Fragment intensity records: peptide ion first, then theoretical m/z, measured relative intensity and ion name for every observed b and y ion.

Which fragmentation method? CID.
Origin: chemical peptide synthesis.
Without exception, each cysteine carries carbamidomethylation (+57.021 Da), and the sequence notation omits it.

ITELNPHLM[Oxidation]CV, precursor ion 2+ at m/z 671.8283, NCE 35
215.1390 9 b2
278.1169 12 y2
338.1513 1 y5++
344.1816 19 b3
403.2138 1 b7++
425.1523 9 y3
457.2657 15 b4
459.7558 1 b8++
500.2411 13 y8++
533.2735 7 b9++
538.2364 6 y4
564.7625 17 y9++
571.3086 32 b5
613.2888 19 b10++
615.2863 30 y10++
675.2953 7 y5
772.3480 100 y6
805.4203 6 b7
886.3910 53 y7
918.5043 6 b8
999.4750 25 y8
1065.5398 15 b9
1128.5176 31 y9
1225.5704 1 b10
1229.5653 4 y10

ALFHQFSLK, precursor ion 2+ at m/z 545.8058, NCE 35
185.1284 4 b2
235.1315 1 b4++
260.1969 3 y2
299.1608 1 b5++
311.6816 1 y5++
332.1969 2 b3
347.2289 7 y3
372.6950 1 b6++
380.2110 22 y6++
416.2110 1 b7++
453.7452 100 y7++
469.2558 10 b4
472.7531 1 b8++
494.2973 11 y4
510.2873 13 y8++
597.3143 7 b5
622.3559 26 y5
744.3828 7 b6
759.4148 39 y6
831.4148 5 b7
906.4832 29 y7
944.4988 10 b8
1019.5673 1 y8

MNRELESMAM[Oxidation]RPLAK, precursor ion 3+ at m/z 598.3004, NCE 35
218.1499 3 y2
246.0907 1 b2
266.1208 1 b4++
292.6976 1 y5++
331.2340 1 y3
366.2153 2 y6++
387.1842 2 b6++
401.7338 3 y7++
402.1918 5 b3
428.2867 9 y4
430.7002 5 b7++
467.2541 5 y8++
496.2204 4 b8++
510.7701 31 y9++
531.2344 6 b4
531.7390 6 b9++
575.2914 4 y10++
584.3879 8 y5
605.2567 1 b10++
631.8334 5 y11++
644.3185 5 b5
683.3073 16 b11++
696.3547 4 y12++
731.4233 11 y6
731.8336 11 b12++
773.3610 30 b6
774.4053 22 y13++
788.3757 31 b13++
802.4604 23 y7
823.8942 100 b14++
831.4267 2 y14++
860.3931 12 b7
933.5009 3 y8
991.4336 6 b8
1020.5329 2 y9
1062.4707 2 b9
1149.5754 1 y10
1209.5061 1 b10
1262.6595 1 y11

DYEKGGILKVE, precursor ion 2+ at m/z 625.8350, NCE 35
279.0975 29 b2
325.6426 1 b6++
329.7103 1 y6++
358.2211 2 y7++
375.2238 32 y3
408.1401 18 b3
438.7267 1 b8++
488.3079 24 y4
502.7742 3 b9++
593.2566 7 b5
601.3920 4 y5
650.2780 6 b6
658.4134 16 y6
715.4349 86 y7
763.3621 33 b7
843.5298 46 y8
876.4462 93 b8
972.5724 20 y9
1004.5411 100 b9
1103.6095 7 b10
1135.6357 1 y10

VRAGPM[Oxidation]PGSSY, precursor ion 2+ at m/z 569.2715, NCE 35
182.0812 6 y1
241.1477 2 b5++
256.1768 8 b2
269.1132 14 y2
314.6654 1 b6++
327.2139 3 b3
356.1452 3 y3
363.1918 1 b7++
384.2354 4 b4
391.7025 10 b8++
413.1667 1 y4
435.2185 8 b9++
478.7346 25 b10++
481.2881 1 b5
510.2195 88 y5
519.7373 3 y10++
628.3235 100 b6
657.2549 1 y6
725.3763 2 b7
754.3076 3 y7
782.3978 13 b8
811.3291 3 y8
869.4298 22 b9
882.3662 15 y9
956.4619 6 b10
1038.4673 1 y10

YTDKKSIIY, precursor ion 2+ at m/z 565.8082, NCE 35
182.0812 12 y1
265.1183 18 b2
295.1652 21 y2
312.1918 1 y5++
362.1872 12 b6++
376.2393 5 y6++
380.1452 9 b3
408.2493 1 y3
418.7292 9 b7++
433.7527 11 y7++
475.2713 100 b8++
484.2766 32 y8++
495.2813 1 y4
508.2402 4 b4
623.3763 10 y5
636.3351 5 b5
723.3672 7 b6
751.4713 21 y6
836.4512 30 b7
866.4982 23 y7
949.5353 23 b8
967.5459 6 y8

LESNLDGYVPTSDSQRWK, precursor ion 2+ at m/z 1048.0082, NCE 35
330.1660 1 b3
333.1921 1 y2
444.2089 2 b4
489.2932 2 y3
552.7753 2 y9++
557.2930 3 b5
602.3094 1 y10++
617.3518 3 y4
672.3199 16 b6
704.3839 27 y5
712.3519 15 y12++
729.3414 2 b7
769.8654 4 y13++
819.4108 4 y6
826.4073 1 y14++
881.9158 1 b16++
892.4047 6 b8
906.4428 6 y7
926.9448 4 y16++
991.4661 19 y17++
991.4731 19 b9
1007.4905 5 y8
1088.5259 10 b10
1104.5432 100 y9
1189.5735 1 b11
1203.6117 17 y10
1276.6056 1 b12
1366.6750 2 y11
1391.6326 4 b13
1423.6964 36 y12
1478.6646 1 b14
1538.7234 6 y13
1606.7231 1 b15
1651.8075 1 y14
1762.8242 1 b16
1765.8503 1 y15

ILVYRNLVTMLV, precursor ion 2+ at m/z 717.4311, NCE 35
227.1754 1 b2
231.1703 5 y2
326.2438 1 b3
362.2108 3 y3
380.2292 1 b6++
463.2585 11 y4
473.2811 1 y8++
486.3055 1 b8++
489.3072 1 b4
536.8293 11 b9++
562.3269 4 y5
602.3495 70 b10++
604.3470 3 y10++
645.4083 22 b5
658.8916 100 b11++
660.8890 3 y11++
675.4109 1 y6
759.4512 1 b6
789.4539 1 y7
872.5353 7 b7
945.5550 1 y8
971.6036 36 b8
1072.6514 12 b9
1108.6183 2 y9
1203.6918 22 b10
1207.6868 2 y10
1316.7759 1 b11

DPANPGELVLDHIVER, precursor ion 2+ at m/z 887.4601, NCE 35
284.1241 1 b3
304.1616 1 y2
398.1670 4 b4
403.2299 3 y3
490.7798 1 y8++
495.2198 1 b5
516.3140 2 y4
547.3218 1 y9++
552.2413 1 b6
640.3539 1 y11++
653.3729 12 y5
681.2839 2 b7
686.3488 1 b13++
688.8802 12 y12++
735.8830 1 b14++
745.9017 16 y13++
768.3999 6 y6
781.4203 11 y14++
794.3679 3 b8
800.4043 1 b15++
829.9467 100 y15++
881.4839 5 y7
893.4363 1 b9
980.5524 7 y8
1006.5204 3 b10
1093.6365 6 y9
1121.5474 2 b11
1222.6790 2 y10
1258.6062 1 b12
1279.7004 2 y11
1371.6903 2 b13
1376.7533 17 y12
1470.7587 1 b14
1490.7961 1 y13
1561.8333 1 y14
1599.8013 2 b15

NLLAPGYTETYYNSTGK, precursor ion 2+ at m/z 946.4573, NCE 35
305.1819 1 y3
341.2183 15 b3
392.2140 1 y4
412.2554 17 b4
506.2569 2 y5
509.3082 1 b5
566.3297 1 b6
669.3203 4 y6
692.3068 1 y12++
729.3930 4 b7
740.8332 47 y13++
776.3517 32 y14++
830.4407 2 b8
832.8937 10 y15++
889.4358 1 y16++
933.4312 3 y8
959.4833 1 b9
1060.5310 1 b10
1062.4739 4 y9
1163.5215 10 y10
1223.5942 2 b11
1326.5848 2 y11
1383.6063 3 y12
1386.6576 1 b12
1480.6591 100 y13
1500.7006 1 b13
1551.6962 18 y14
1587.7325 1 b14
1664.7803 2 y15
1688.7803 1 b15
1745.8018 1 b16

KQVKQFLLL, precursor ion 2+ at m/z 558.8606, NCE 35
245.1860 27 y2
257.1608 4 b2
306.6950 1 b5++
356.2292 30 b3
358.2700 3 y3
380.2292 2 b6++
381.2496 2 y6++
430.7838 2 y7++
436.7713 24 b7++
484.3242 25 b4
493.3133 100 b8++
494.8131 8 y8++
505.3384 8 y4
612.3828 7 b5
633.3970 4 y5
759.4512 10 b6
761.4920 18 y6
860.5604 20 y7
872.5353 49 b7
985.6193 5 b8
988.6190 27 y8